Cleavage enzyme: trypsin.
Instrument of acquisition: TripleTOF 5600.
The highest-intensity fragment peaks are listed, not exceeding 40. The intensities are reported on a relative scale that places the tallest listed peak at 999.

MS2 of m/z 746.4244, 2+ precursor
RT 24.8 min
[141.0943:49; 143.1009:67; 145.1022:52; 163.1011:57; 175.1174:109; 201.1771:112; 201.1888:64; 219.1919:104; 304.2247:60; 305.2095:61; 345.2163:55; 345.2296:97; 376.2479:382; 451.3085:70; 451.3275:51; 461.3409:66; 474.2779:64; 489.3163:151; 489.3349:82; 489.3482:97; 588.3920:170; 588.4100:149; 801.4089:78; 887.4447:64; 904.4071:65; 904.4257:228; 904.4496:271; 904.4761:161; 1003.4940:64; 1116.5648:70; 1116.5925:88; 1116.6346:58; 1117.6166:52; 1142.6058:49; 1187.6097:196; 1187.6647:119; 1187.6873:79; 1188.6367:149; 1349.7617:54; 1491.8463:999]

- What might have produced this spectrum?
  [iTRAQ8plex]-ALVPGFEEGIR 99%

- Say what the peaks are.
  p (1491.85), b1 (376.25), y8 (904.45), b3 (588.41), y1 (175.12), y3 (345.23), y10 (1116.59), b2 (489.33), a2 (461.34), cleaved tag (305.21)

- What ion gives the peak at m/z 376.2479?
  m/z 376.2479 is assigned as b1, that is, the first residue (A), charge 1+.

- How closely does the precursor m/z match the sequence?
  m/z (calc) = 746.4273; error = -3.8 ppm.

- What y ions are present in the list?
  y1, y3, y8 and y10.